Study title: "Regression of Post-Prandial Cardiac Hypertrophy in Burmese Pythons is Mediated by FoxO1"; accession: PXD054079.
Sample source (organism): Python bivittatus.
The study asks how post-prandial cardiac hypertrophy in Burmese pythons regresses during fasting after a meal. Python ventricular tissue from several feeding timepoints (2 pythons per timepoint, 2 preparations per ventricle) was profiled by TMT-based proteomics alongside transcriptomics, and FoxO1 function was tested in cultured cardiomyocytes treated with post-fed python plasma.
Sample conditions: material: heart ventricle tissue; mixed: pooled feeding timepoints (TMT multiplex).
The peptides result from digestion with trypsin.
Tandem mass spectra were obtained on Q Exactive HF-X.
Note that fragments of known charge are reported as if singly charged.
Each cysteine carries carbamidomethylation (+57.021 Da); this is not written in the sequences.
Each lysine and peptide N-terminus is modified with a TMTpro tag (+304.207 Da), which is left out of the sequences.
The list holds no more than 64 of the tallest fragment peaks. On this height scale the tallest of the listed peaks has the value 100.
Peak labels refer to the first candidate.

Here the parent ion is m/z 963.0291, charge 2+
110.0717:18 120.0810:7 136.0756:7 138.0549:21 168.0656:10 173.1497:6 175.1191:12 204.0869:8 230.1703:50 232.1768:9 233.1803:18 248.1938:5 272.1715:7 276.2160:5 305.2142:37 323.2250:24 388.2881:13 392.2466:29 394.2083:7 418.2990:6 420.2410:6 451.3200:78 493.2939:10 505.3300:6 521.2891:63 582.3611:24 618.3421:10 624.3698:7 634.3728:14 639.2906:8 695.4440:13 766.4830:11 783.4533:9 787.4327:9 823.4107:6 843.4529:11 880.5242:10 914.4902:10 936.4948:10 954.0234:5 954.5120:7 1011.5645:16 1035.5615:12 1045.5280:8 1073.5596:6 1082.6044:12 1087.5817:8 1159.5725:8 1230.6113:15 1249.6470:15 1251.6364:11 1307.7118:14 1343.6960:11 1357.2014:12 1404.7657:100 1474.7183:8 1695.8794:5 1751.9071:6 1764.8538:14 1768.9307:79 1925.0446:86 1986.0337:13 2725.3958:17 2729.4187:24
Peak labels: tag ion at 305.2142, b1 at 392.2466, internal PPQA at 394.2083, y1 at 451.3200, a2 at 493.2939, b2 at 521.2891, y2 at 582.3611, b3 at 618.3421, internal PPQAMN at 639.2906, y3 at 695.4440, y4 at 766.4830, b5 at 843.4529, y5 at 880.5242, b6 at 914.4902, precursor-H2O(2+) at 954.0234, precursor-NH3(2+) at 954.5120, y6 at 1011.5645, b7 at 1045.5280, y7 at 1082.6044, b8 at 1159.5725, b9 at 1230.6113, y9 at 1307.7118, b10 at 1343.6960, y10 at 1404.7657, precursor at 1925.0446
Proposed sequence: SEPPQAMNALMK
ID confidence: 0.99
Could also be: -
Calculated monoisotopic mass: 1924.0407 Da; Explained intensity: 53%; Backbone bonds with an ion: 10 of 11; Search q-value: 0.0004; Protein's organism: Python bivittatus; Measured neutral mass: 1924.044 Da